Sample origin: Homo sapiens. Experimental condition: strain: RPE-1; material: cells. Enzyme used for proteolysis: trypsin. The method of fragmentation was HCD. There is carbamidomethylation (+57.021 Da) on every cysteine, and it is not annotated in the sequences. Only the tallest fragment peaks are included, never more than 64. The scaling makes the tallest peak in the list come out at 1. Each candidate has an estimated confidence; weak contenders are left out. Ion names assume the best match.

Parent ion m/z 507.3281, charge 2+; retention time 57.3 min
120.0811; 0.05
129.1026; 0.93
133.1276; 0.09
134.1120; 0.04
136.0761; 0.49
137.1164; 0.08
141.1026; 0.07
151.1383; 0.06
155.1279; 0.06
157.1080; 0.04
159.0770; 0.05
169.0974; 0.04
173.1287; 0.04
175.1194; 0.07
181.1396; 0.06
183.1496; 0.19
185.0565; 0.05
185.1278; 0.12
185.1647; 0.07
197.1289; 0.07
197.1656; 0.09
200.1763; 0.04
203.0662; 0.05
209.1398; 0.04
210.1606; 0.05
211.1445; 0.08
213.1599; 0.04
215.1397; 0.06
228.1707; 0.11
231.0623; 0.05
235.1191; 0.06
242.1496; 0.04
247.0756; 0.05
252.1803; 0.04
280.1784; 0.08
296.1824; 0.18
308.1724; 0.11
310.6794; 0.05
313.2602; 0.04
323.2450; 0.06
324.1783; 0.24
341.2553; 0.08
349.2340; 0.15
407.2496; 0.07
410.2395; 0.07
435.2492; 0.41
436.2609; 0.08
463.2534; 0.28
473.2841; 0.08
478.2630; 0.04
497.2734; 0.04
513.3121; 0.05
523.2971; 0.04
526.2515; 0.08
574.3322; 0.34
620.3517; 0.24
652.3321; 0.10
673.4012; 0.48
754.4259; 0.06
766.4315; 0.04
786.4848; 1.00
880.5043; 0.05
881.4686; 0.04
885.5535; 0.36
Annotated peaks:
y1-18: 157.1080
y1: 175.1194
a2: 200.1763
b2-18: 210.1606
b2-17: 211.1445
b2: 228.1707
a3: 313.2602
b3-18: 323.2450
b3: 341.2553
y4: 473.2841
y5: 574.3322
y6: 673.4012
y7: 786.4848
y8: 885.5535
Likeliest peptide: KVIVTVQAR
Confidence in the match: high, 99%
Mods: none | Elemental formula: C45H84N14O12 | Mass error: +2.3 ppm | Explained intensity: 34% | Source protein: V-set and immunoglobulin domain-containing protein 8 (VSIG8, P0DPA2) | Location: 137-145 | Taxon: Homo sapiens | Measured neutral mass: 1012.642 Da | Order not fixed by the main ion series: V6-A8